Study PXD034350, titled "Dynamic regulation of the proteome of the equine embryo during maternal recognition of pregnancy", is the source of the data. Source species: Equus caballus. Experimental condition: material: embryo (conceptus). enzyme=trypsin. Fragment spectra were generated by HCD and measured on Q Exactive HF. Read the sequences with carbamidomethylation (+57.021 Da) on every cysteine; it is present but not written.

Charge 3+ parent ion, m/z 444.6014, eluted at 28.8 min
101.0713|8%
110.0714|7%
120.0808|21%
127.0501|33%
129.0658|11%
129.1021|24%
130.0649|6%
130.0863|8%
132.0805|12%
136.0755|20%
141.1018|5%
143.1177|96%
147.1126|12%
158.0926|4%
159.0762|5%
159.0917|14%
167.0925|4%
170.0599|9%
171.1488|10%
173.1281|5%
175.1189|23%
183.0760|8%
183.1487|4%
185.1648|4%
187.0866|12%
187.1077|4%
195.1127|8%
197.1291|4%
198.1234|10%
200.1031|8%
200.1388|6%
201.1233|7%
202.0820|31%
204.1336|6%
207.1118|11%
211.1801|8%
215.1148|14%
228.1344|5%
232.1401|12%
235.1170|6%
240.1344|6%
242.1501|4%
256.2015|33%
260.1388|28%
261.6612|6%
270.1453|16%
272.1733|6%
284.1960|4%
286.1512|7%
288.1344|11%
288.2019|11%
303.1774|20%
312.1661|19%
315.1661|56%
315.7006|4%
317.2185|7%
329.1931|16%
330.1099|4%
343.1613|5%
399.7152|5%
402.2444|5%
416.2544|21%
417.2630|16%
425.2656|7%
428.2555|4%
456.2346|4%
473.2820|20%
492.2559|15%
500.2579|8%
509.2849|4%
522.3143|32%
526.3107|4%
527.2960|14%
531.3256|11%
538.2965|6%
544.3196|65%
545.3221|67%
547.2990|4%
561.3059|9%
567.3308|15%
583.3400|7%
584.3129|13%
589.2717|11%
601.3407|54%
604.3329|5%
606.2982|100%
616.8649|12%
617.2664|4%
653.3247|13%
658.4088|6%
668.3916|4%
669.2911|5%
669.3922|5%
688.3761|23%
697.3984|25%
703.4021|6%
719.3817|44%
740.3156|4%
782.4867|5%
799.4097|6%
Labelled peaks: y1 +R at 175.1189, y2 +L at 288.2019, y3 +H at 425.2656, y4 +P at 522.3143, y4++ at 261.6612, y9++ at 567.3308, y10++ +V at 616.8649, b6 at 697.3984, y1-NH3 at 158.0926, a2 at 171.1488, immonium H at 110.0714
Candidate: VVLRDNIPHLR
Probability: 90%
Precursor mass error: -0.7 ppm; Backbone bonds with an ion: 7 of 10; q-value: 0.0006; Source protein: Low-density lipoprotein receptor-related protein 2 (LRP2, F6ZGI6); Position in protein: 2001-2011; Taxon: Equus caballus; Observed mass: 1330.782 Da